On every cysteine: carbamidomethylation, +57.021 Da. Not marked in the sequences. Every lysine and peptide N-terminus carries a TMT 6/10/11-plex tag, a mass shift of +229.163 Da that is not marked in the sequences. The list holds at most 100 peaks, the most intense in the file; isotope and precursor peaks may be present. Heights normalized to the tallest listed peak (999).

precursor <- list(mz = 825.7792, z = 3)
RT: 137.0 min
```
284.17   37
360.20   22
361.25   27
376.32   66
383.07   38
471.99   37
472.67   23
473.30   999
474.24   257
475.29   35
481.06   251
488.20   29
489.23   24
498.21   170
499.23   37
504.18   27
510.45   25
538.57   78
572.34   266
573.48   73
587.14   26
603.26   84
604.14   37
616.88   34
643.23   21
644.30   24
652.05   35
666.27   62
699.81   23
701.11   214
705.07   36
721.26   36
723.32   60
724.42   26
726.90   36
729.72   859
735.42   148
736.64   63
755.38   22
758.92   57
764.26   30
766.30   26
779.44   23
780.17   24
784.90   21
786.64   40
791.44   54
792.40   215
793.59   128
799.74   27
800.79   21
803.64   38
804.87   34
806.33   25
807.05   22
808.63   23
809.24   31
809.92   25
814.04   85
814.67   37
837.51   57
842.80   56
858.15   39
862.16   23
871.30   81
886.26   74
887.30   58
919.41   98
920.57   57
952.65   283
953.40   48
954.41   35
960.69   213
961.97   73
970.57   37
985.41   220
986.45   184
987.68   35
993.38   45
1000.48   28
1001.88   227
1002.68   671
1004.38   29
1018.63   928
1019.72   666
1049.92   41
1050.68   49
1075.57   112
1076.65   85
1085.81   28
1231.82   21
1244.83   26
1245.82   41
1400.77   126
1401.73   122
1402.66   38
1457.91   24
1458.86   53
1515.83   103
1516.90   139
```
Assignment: EIDGFQVPEGVDPAGYVPK 0.99
Mods: only the fixed ones; Molecular formula: C108[13C]8H177N23[15N]2O34; Error: +2.4 ppm; Matched intensity: 69%; Cleavages seen: 12 of 18; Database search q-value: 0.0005; Protein: Decapping nuclease (PAPYR_6546, A0ABQ8UGG1); Observed mass: 2474.316 Da; Termini: one end was not made by the enzyme; Residues the ladder does not order: E1-I2, D3-G4, P8-V11, P13-A14
Peak identities: 473.30: y2; 1018.63: b7; 729.72: y12++; 1002.68: y17++; 1019.72: b7 iso1; 952.65: b16++; 572.34: y3; 474.24: y2 iso1; 481.06: y7++; 1001.88: b17++; 792.40: y5; 701.11: b11++; 960.69: y7; 735.42: y4; 793.59: y5 iso1; 1400.77: b11; 1401.73: b11 iso1; 1075.57: y8; 1515.83: b12; 919.41: b6; 1076.65: y8 iso1; 871.30: b15++; 573.48: y3 iso1; 376.32: y1; 920.57: b6 iso1; 791.44: b5; 1000.48: b7-H2O; 644.30: b4

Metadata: Taxon: Paratrimastix pyriformis. The sample: material: cells; tmt channels: differential centrifugation subcellular fractions (LOPIT). Protein digestion was performed with trypsin. Recorded with CID fragmentation (instrument: Orbitrap Fusion). MS2 resolution: low (0.5 m/z tolerance).